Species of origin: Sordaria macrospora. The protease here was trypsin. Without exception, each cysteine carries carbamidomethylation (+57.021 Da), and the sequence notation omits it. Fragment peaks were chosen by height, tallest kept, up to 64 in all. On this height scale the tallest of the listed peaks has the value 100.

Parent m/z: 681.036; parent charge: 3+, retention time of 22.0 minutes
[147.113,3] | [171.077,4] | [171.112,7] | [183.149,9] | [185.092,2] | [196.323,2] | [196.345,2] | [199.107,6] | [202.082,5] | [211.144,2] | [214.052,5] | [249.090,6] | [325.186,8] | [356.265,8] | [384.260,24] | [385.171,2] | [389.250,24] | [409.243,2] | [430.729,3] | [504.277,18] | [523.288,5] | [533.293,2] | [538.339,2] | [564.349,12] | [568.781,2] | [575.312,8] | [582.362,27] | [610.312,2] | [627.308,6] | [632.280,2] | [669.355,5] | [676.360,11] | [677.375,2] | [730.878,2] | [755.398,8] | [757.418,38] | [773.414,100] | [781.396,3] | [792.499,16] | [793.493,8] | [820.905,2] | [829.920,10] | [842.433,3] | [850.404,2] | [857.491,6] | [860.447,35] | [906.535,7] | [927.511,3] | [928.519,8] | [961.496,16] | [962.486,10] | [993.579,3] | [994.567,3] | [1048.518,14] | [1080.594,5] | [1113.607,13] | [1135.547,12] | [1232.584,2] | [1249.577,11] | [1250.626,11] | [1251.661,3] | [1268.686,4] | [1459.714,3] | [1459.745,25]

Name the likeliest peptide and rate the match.
KVGVPTPINSSTSPTAN[+0.9840]GGKK
P(correct): 90%

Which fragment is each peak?
y(1) = 147.113, y(4) = 389.250, y(5) = 504.277, y(6) = 575.312, y(7) = 676.360, y(8) = 773.414, y(9) = 860.447, y(9) 2+ = 430.729, y(10) = 961.496, y(11) = 1048.518, y(12) = 1135.547, y(15) = 1459.745, b(4) = 384.260, b(6) = 582.362, b(8) = 792.499, b(9) = 906.535, b(10) = 993.579, b(11) = 1080.594, b(13) = 1268.686, y(8)-H2O = 755.398, y(9)-H2O = 842.433, y(13)-NH3 = 1232.584, y(17)-NH3 2+ = 820.905, b(2)-NH3 = 211.144, b(6)-H2O = 564.349, b(13)-NH3 = 1251.661, a(4) = 356.265, int PT-CO = 171.112, int SP = 185.092, int PT = 199.107, int NS = 202.082, int PIN = 325.186, int PTAN[+0.9840] = 385.171, int PTPI = 409.243, int PTPIN = 523.288

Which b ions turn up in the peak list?
b4, b6, b8, b9, b10, b11 and b13.

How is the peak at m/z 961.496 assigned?
Ion y(10) is the peak at m/z 961.496: the last 10 residues (TSPTANGGKK), charge 1+.

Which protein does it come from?
Protein phosphatase PP2A regulatory subunit B (SMACR_04241, A0A8S8ZUE0), residues 403 to 423.

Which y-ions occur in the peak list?
y1, y4, y5, y6, y7, y8, y9, y10, y11, y12 and y15.